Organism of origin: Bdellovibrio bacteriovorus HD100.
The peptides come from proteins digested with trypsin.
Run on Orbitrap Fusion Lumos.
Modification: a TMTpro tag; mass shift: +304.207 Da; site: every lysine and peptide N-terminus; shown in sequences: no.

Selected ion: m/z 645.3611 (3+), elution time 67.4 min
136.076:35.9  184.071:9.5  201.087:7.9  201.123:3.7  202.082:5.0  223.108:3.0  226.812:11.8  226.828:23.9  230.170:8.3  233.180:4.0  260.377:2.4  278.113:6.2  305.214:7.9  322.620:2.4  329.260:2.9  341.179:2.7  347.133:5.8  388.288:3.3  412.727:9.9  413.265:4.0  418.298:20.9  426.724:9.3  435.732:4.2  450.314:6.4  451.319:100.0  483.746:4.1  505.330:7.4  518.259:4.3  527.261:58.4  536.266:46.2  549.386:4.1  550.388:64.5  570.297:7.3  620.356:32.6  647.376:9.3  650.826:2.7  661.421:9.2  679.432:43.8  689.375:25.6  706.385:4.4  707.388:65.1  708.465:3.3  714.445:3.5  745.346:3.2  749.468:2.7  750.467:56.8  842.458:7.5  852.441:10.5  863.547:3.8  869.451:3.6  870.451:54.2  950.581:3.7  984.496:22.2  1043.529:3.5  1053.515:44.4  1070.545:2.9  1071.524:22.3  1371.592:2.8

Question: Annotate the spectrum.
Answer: 451.319 [y_1]; 550.388 [y_2]; 679.432 [y_3]; 750.467 [y_4]; 863.547 [y_5]; 950.581 [y_6]; 418.298 [b_1]; 505.330 [b_2]; 620.356 [b_3]; 707.388 [b_4]; 870.451 [b_5]; 984.496 [b_6]; 1071.524 [b_7]; 661.421 [y_3-H2O]; 689.375 [b_4-H2O]; 852.441 [b_5-H2O]; 1053.515 [b_7-H2O]; 842.458 [a_5]; 1043.529 [a_7]; 184.071 [int NS-H2O]; 201.087 [int AE]; 201.123 [int SL]; 202.082 [int NS]; 278.113 [int YN]; 136.076 [Imm-Y]; 305.214 [whole tag]

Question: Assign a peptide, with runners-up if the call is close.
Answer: ISDSYNSLAEVK
Certainty: 0.99
Other possibilities: n/a

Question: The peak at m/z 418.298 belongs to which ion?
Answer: For m/z 418.298, the assignment is b_1: the first residue (I), charge 1+.